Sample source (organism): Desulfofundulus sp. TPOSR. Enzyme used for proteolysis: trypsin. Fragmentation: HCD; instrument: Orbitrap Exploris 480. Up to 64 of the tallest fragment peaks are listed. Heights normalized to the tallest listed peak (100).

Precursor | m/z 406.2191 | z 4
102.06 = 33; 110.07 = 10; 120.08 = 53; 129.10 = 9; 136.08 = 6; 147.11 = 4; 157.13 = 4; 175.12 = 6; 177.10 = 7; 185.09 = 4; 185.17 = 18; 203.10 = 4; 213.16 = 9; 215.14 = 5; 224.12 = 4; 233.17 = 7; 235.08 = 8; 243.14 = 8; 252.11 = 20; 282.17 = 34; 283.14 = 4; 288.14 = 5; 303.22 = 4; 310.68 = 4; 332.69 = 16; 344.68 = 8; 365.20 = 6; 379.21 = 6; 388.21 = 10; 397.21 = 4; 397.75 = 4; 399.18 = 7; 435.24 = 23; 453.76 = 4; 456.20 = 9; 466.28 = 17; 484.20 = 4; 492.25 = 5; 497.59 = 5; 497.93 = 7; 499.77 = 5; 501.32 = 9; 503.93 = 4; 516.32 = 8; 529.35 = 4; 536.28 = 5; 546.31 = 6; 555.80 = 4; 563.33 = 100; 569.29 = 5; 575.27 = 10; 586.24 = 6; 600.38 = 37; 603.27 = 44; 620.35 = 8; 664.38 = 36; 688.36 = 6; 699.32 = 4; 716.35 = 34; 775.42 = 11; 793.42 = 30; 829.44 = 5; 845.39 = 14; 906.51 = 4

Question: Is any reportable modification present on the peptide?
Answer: The answer is no.

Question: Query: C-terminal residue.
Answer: Lysine, i.e. K.

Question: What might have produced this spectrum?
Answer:
- INHFGFIETPYRK | 99%

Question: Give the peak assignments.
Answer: 102.06: immonium E, 110.07: immonium H, 120.08: immonium F, 129.10: y1-H2O+, 136.08: immonium Y, 147.11: y1+, 215.14: internal IE-CO, 224.12: internal NH-CO, 243.14: internal IE, 252.11: internal NH, 282.17: y4++, 303.22: y2+, 332.69: y5++, 365.20: b3+, 388.21: y6-H2O++, 397.21: y6++, 399.18: internal NHF, 453.76: y7++, 456.20: internal NHFG, 466.28: y3+, 546.31: y4-NH3+, 555.80: y9++, 563.33: y4+, 569.29: b5+, 664.38: y5+, 688.36: a6+, 716.35: b6+, 775.42: y6-H2O+, 793.42: y6+, 829.44: b7+, 906.51: y7+

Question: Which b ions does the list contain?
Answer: b3, b5, b6 and b7.

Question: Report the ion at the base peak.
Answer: The ion y4+ gives the peak at m/z 563.33; it corresponds to the last 4 residues (PYRK), charge 1+.

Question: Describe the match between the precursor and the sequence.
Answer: A theoretical m/z of 406.2176 puts the error at +3.7 ppm.